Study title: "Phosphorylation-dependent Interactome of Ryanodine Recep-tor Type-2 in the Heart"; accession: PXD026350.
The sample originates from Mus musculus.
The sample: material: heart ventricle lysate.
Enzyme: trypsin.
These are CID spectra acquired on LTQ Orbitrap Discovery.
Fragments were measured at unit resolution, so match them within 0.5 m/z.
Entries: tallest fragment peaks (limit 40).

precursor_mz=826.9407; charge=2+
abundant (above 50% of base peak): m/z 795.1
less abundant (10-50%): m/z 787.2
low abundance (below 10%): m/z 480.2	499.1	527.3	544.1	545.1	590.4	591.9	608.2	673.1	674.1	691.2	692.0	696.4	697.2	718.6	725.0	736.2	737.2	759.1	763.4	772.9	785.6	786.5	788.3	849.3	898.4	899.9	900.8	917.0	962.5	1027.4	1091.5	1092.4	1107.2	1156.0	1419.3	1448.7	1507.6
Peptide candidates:
1. [Carbamidomethyl]-FGGGSVELLKQM[Oxidation]VSK (confidence 55%)
Precursor neutral mass: 1651.867 Da
Peak assignments: 480.2 y4, 608.2 y5, 736.2 y6, 849.3 y7, 962.5 y8, 1091.5 y9, 696.4 y13(2+), 1448.7 y14, 725.0 y14(2+), 691.2 b7, 544.1 b6-18, 673.1 b7-18, 787.2 b8-17, 1027.4 b10-18, 545.1 b6-18 13C, 692.0 b7 13C, 737.2 y6 13C, 788.3 b8-17 13C, 1092.4 y9 13C